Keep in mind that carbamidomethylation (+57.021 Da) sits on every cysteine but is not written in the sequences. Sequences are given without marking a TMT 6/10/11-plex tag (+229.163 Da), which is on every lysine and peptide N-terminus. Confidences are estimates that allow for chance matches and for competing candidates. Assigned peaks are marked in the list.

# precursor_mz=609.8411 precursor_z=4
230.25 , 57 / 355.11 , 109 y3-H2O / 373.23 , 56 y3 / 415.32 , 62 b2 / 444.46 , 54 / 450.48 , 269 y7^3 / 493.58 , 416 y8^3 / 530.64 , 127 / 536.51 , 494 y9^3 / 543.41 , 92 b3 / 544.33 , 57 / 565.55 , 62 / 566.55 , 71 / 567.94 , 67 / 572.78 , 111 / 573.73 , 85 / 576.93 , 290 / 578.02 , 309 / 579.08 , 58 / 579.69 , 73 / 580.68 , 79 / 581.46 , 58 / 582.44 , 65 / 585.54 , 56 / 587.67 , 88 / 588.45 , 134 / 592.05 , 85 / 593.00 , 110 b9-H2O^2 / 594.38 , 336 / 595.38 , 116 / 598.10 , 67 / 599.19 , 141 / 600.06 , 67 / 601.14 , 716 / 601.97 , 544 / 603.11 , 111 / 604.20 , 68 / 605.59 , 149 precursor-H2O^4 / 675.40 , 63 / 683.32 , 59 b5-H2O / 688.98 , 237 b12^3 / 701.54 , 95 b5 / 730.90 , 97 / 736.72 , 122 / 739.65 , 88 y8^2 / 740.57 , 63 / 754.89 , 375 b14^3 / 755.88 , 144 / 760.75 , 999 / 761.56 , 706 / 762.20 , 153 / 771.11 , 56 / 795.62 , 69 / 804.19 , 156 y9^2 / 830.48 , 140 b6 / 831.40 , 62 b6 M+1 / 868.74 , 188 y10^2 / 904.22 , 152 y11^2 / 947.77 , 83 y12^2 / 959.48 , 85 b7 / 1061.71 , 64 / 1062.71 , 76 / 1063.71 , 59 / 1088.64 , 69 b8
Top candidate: GQQSAEEENFKKPTR
P(correct): 99%
Other possibilities: none close
PTMs: only the fixed ones
Formula: C97[13C]12H177N26[15N]3O33
Theoretical neutral mass: 2435.3377 Da
Mass error: -1.0 ppm
Intensity explained: 34%

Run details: Species sampled: Homo sapiens. The enzyme used for digestion was trypsin. Run on Orbitrap Fusion Lumos, fragmented with CID. Fragment tolerance: 0.5 m/z.